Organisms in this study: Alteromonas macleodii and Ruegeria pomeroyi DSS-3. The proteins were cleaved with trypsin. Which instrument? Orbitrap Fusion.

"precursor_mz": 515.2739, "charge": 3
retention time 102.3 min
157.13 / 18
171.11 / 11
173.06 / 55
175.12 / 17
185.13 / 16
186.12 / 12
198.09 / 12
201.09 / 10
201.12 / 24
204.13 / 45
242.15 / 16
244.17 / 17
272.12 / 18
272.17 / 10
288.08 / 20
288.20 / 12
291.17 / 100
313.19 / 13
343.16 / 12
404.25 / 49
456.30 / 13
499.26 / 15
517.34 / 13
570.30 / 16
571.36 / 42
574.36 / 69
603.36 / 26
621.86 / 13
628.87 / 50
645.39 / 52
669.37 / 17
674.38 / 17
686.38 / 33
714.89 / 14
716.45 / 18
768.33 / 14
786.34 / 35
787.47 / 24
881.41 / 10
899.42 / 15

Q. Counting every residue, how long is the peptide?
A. Length: 16 residues.

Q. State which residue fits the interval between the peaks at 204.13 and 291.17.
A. The spacing of 87.04 matches serine (S), whose residue mass is 87.03.

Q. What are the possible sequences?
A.
* DGDDGRLGLAGLLSGK, probability 99%

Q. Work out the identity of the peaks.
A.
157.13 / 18 [int LA-28]
171.11 / 11 [int LG]
173.06 / 55 [b2]
175.12 / 17 [?]
185.13 / 16 [int LA]
186.12 / 12 [y2-18]
198.09 / 12 [?]
201.09 / 10 [?]
201.12 / 24 [int LS]
204.13 / 45 [y2]
242.15 / 16 [int GLA]
244.17 / 17 [?]
272.12 / 18 [?]
272.17 / 10 [?]
288.08 / 20 [b3]
288.20 / 12 [?]
291.17 / 100 [y3]
313.19 / 13 [?]
343.16 / 12 [?]
404.25 / 49 [y4]
456.30 / 13 [?]
499.26 / 15 [?]
517.34 / 13 [y5]
570.30 / 16 [?]
571.36 / 42 [y12^2+]
574.36 / 69 [y6]
603.36 / 26 [?]
621.86 / 13 [?]
628.87 / 50 [y13^2+]
645.39 / 52 [y7]
669.37 / 17 [?]
674.38 / 17 [?]
686.38 / 33 [y14^2+]
714.89 / 14 [y15^2+]
716.45 / 18 [?]
768.33 / 14 [b8-18]
786.34 / 35 [b8]
787.47 / 24 [?]
881.41 / 10 [b9-18]
899.42 / 15 [b9]

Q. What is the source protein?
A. MSP domain-containing protein (SPO1512, Q5LTA2, Ruegeria pomeroyi), residues 22 to 37.